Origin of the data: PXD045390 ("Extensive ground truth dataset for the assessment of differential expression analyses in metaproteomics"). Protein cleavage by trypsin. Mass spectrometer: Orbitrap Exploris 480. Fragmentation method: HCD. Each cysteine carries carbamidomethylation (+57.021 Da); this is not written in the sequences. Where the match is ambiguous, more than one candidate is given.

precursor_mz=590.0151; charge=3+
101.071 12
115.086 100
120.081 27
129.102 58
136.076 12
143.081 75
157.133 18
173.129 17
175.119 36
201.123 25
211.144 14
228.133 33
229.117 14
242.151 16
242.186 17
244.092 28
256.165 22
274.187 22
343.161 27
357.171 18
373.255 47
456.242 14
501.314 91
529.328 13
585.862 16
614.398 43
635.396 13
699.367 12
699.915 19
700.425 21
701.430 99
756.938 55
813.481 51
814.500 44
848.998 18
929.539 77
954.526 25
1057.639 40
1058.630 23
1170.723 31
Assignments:
175.119: y1 +R
274.187: y2 +V
373.255: y3 +V
501.314: y4 +Q
614.398: y5 +L
701.430: y6 +S
929.539: y8 +DL
1057.639: y9 +K
1170.723: y10 +L
585.862: y10 2+
635.396: y11 2+ +V
699.915: y12 2+ +E
756.938: y13 2+ +N
813.481: y14 2+ +L
848.998: y15 2+ +A
143.081: b2 +AA
256.165: b3 +L
954.526: b9
115.086: a2
173.129: int(LS-CO)
201.123: int(LS)
228.133: int(LN)
229.117: int(EV)
242.151: int(LQ)
242.186: int(LK)
244.092: int(NE)
343.161: int(NEV)
456.242: int(LNEV)
101.071: Imm-Q
Interpretation: AALNEVLKDLSLQVVR - 99%
Calculated monoisotopic mass: 1767.0254 Da
Bonds covered: 15 of 15
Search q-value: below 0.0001
Residues whose order the peaks leave open: none